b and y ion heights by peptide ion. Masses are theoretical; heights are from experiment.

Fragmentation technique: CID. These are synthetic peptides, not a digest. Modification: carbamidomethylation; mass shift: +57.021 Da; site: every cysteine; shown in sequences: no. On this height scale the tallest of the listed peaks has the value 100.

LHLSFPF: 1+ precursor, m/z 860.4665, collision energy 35
251.15:4 "b2"
263.14:3 "y2"
364.23:14 "b3"
410.21:3 "y3"
451.27:4 "b4"
598.33:100 "b5"
610.32:4 "y5"
695.39:3 "b6"
747.38:2 "y6"

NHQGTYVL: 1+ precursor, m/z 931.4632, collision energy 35
380.17:5 "b3"
437.19:2 "b4"
538.24:7 "b5"
680.36:11 "y6"
701.30:31 "b6"
800.37:100 "b7"
817.42:10 "y7"

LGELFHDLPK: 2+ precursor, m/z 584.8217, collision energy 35
171.11:4 "b2"
244.17:36 "y2"
300.16:33 "b3"
305.17:2 "y5++"
357.25:34 "y3"
378.71:3 "y6++"
413.24:12 "b4"
435.25:14 "y7++"
463.24:1 "b8++"
472.28:26 "y4"
499.77:29 "y8++"
511.77:3 "b9++"
528.28:82 "y9++"
560.31:6 "b5"
609.34:56 "y5"
697.37:20 "b6"
756.40:100 "y6"
812.39:63 "b7"
869.49:41 "y7"
925.48:83 "b8"
998.53:8 "y8"
1022.53:4 "b9"
1055.55:9 "y9"

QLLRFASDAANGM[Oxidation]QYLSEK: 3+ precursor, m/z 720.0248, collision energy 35
276.16:12 "y2"
363.19:100 "y3"
457.72:41 "y7++"
466.25:18 "b8++"
476.27:41 "y4"
486.23:15 "y8++"
501.77:32 "b9++"
511.34:6 "b4"
537.29:44 "b10++"
543.25:44 "y9++"
578.77:24 "y10++"
594.31:21 "b11++"
614.29:24 "y11++"
622.82:12 "b12++"
639.33:32 "y5"
658.40:9 "b5"
671.80:9 "y12++"
696.34:21 "b13++"
729.44:9 "b6"
750.84:6 "y14++"
760.37:18 "b14++"
767.39:24 "y6"
816.47:9 "b7"
824.37:15 "y15++"
841.90:32 "b15++"
898.44:94 "b16++"
902.42:9 "y16++"
914.43:29 "y7"
931.50:15 "b8"
941.96:24 "b17++"
958.96:24 "y17++"
971.45:59 "y8"
1002.54:21 "b9"
1006.48:26 "b18++"
1073.57:26 "b10"
1085.49:47 "y9"
1156.53:15 "y10"
1187.62:9 "b11"
1227.57:9 "y11"

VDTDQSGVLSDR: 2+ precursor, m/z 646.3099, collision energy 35
215.10:6 "b2"
290.15:11 "y2"
316.15:6 "b3"
367.20:2 "y7++"
377.18:61 "y3"
431.18:18 "b4"
488.74:3 "y9++"
490.26:100 "y4"
539.26:55 "y10++"
559.24:27 "b5"
589.33:36 "y5"
596.78:11 "y11++"
703.29:7 "b7"
733.38:75 "y7"
802.36:45 "b8"
861.44:36 "y8"
915.44:32 "b9"
976.47:19 "y9"
1002.47:6 "b10"
1077.52:22 "y10"
1117.50:7 "b11"
1192.54:4 "y11"

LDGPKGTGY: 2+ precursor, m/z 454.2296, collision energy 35
182.08:48 "y1"
229.12:42 "b2"
239.10:25 "y2"
263.14:4 "y5++"
284.66:2 "b6++"
286.14:7 "b3"
340.15:19 "y3"
363.69:18 "b8++"
383.19:1 "b4"
397.17:27 "y4"
511.29:5 "b5"
525.27:4 "y5"
568.31:3 "b6"
622.32:11 "y6"
669.36:16 "b7"
679.34:100 "y7"
726.38:47 "b8"
794.37:24 "y8"

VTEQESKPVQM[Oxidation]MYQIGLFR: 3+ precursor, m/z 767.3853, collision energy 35
322.19:16 "y2"
330.17:1 "b3"
435.27:13 "y3"
448.75:1 "y7++"
450.23:3 "b8++"
458.22:8 "b4"
492.29:82 "y4"
499.76:2 "b9++"
514.27:2 "y8++"
563.79:11 "b10++"
587.27:32 "b5"
605.38:45 "y5"
637.31:19 "b11++"
651.82:30 "y10++"
674.30:8 "b6"
701.35:37 "y11++"
702.83:46 "b12++"
733.44:51 "y6"
749.88:82 "y12++"
784.36:11 "b13++"
802.39:25 "b7"
813.93:33 "y13++"
848.39:25 "b14++"
857.44:100 "y14++"
896.50:61 "y7"
899.45:3 "b8"
904.93:39 "b15++"
921.97:65 "y15++"
933.44:19 "b16++"
985.99:62 "y16++"
989.98:14 "b17++"
998.52:19 "b9"
1027.54:24 "y8"
1050.52:77 "y17++"
1063.52:18 "b18++"
1101.04:8 "y18++"
1126.57:10 "b10"
1174.57:16 "y9"
1273.61:3 "b11"
1302.63:2 "y10"
1404.65:3 "b12"
1498.75:1 "y12"
1567.71:1 "b13"

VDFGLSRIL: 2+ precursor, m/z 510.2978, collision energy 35
215.10:19 "b2"
245.19:15 "y2"
362.17:13 "b3"
388.21:30 "b7++"
401.29:19 "y3"
403.25:68 "y7++"
419.19:7 "b4"
444.75:66 "b8++"
460.76:3 "y8++"
488.32:100 "y4"
532.28:37 "b5"
601.40:22 "y5"
619.31:6 "b6"
658.42:39 "y6"
775.41:31 "b7"
805.49:51 "y7"
888.49:40 "b8"
920.52:4 "y8"

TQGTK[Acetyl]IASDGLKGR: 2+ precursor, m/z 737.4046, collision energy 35
230.11:5 "b2"
232.14:9 "y2"
287.14:4 "b3"
360.24:14 "y3"
366.70:2 "y7++"
388.18:4 "b4"
415.22:3 "b8++"
473.32:3 "y4"
530.34:98 "y5"
543.82:8 "y10++"
558.29:7 "b5"
594.34:6 "y11++"
621.84:5 "b12++"
622.85:77 "y12++"
645.37:17 "y6"
650.35:4 "b13++"
671.37:19 "b6"
686.88:4 "y13++"
732.40:12 "y7"
803.44:100 "y8"
829.44:1 "b8"
916.52:62 "y9"
944.47:22 "b9"
1001.49:2 "b10"
1086.63:18 "y10"
1114.57:6 "b11"
1187.67:5 "y11"
1242.67:9 "b12"
1244.70:45 "y12"
1299.69:3 "b13"

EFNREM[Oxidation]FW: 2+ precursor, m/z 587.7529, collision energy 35
205.10:82 "y1"
274.13:2 "b4++"
277.12:5 "b2"
338.66:1 "b5++"
352.17:100 "y2"
391.16:1 "b3"
412.17:4 "b6++"
449.70:7 "y6++"
485.71:37 "b7++"
499.20:18 "y3"
523.23:8 "y7++"
547.26:31 "b4"
628.24:10 "y4"
676.30:10 "b5"
784.34:8 "y5"
823.34:44 "b6"
898.39:20 "y6"
970.41:100 "b7"